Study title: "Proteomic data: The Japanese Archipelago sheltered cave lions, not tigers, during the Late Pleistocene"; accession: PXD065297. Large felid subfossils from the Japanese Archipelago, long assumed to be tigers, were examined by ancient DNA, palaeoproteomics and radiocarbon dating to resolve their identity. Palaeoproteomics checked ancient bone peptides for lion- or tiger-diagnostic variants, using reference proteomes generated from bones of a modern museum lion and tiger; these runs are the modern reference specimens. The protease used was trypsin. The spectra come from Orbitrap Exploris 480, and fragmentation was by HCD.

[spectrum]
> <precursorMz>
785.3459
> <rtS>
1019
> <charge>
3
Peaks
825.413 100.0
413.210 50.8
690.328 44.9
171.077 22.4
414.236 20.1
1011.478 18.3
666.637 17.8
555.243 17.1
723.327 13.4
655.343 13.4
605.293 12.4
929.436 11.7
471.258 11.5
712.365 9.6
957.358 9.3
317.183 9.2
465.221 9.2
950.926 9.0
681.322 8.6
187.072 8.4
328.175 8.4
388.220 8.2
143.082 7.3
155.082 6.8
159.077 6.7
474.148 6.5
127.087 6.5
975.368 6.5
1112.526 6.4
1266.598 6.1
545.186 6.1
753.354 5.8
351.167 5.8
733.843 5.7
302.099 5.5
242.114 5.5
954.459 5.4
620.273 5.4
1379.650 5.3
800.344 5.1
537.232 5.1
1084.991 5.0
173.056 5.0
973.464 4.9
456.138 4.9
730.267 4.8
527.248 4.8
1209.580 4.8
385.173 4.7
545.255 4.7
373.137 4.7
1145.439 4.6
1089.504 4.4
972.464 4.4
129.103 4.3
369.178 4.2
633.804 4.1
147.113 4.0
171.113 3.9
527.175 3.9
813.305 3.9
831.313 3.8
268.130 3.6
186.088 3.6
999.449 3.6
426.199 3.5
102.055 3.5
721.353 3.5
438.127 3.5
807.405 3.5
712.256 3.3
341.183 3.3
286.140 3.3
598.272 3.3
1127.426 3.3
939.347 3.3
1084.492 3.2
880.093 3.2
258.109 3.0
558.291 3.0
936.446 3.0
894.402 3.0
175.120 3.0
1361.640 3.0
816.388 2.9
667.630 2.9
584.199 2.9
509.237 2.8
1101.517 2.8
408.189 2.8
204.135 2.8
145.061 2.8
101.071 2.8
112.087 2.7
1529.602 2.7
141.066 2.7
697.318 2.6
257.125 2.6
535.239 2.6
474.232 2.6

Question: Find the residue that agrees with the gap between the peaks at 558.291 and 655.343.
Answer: Gap 97.052: proline (P), residue mass 97.053.

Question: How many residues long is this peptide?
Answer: 26 residues long.

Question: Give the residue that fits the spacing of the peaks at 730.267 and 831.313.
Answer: The spacing of 101.046 matches threonine (T), whose residue mass is 101.048.

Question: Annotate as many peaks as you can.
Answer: imm(Q) (101.071); imm(E) (102.055); int. GP-CO (127.087); y1-H2O (129.103); int. TG-H2O (141.066); int. P[Oxidation]G-CO (143.082); a2 (145.061); y1 (147.113); int. GP (155.082); int. TG (159.077); int. P[Oxidation]G (171.077); b2 (173.056); int. GQ (186.088); int. GE (187.072); y2 (204.135); int. GPS (242.114); int. AGQ (257.125); int. GEA (258.109); int. P[Oxidation]GP (268.130); int. DGE (302.099); y3 (317.183); y7++ (328.175); int. P[Oxidation]GPT (369.178); int. DGEA (373.137); int. PTGE (385.173); y9++ (413.210); y4 (414.236); int. P[Oxidation]GPTG (426.199); b5-H2O (456.138); y5 (471.258); b5 (474.148); int. P[Oxidation]GPSGP (509.237); b6-H2O (527.175); b6 (545.186); int. P[Oxidation]GPTGE (555.243); y6 (558.291); b7-H2O (584.199); y13++ (605.293); y14++ (633.804); y7 (655.343); y15-H2O++ (681.322); y15++ (690.328); b8-H2O (712.256); y8 (712.365); b8 (730.267); y16++ (733.843); y17-H2O++ (753.354); y9-H2O (807.405); b9-H2O (813.305); y9 (825.413); b9 (831.313); y10-H2O (936.446); y10 (954.459); b11-H2O (957.358); b11 (975.368); y11 (1011.478); y12 (1112.526); b13-H2O (1127.426); b13 (1145.439); y13 (1209.580); y14 (1266.598); y15-H2O (1361.640); y15 (1379.650); b17 (1529.602)

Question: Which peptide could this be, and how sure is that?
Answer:
- GDDGEAGQTGSP[Oxidation]GPTGEP[Oxidation]GPSGPP[Oxidation]GK, 90%

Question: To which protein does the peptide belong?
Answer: Collagen type V alpha 1 chain (COL5A1, A0A8C8YC78, Panthera leo), residues 1364 to 1389 (shared; other genes: 1).

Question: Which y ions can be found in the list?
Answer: y1, y2, y3, y4, y5, y6, y7, y8, y9, y10, y11, y12, y13, y14, y15 and y16.

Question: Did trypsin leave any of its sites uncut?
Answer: Missed cleavages: none.

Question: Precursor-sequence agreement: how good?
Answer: Since the calculated m/z is 785.3387, the error works out to +9.2 ppm.